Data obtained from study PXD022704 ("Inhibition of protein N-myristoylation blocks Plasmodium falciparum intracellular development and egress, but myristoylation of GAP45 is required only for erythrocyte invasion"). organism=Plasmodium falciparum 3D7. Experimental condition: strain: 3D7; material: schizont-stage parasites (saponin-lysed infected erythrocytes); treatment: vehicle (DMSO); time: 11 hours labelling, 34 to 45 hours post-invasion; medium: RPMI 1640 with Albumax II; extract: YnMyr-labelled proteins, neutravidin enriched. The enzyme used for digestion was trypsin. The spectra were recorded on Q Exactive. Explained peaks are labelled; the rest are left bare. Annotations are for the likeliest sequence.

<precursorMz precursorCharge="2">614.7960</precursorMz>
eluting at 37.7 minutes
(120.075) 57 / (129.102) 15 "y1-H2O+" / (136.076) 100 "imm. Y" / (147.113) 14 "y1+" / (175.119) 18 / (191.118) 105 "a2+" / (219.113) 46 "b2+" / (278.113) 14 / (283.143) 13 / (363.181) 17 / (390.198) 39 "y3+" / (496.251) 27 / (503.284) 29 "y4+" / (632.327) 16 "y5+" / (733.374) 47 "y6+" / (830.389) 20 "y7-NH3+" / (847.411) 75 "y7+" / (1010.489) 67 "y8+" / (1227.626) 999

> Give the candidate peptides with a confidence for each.
1. AFYNTEINEK, very strong, 99%

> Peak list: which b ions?
b2.

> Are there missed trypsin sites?
Missed sites: 0.

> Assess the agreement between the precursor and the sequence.
From the calculated m/z, 614.7959, an error of +0.2 ppm follows.

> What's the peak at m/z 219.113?
That peak, m/z 219.113, is b2+: the first 2 residues (AF), charge 1+.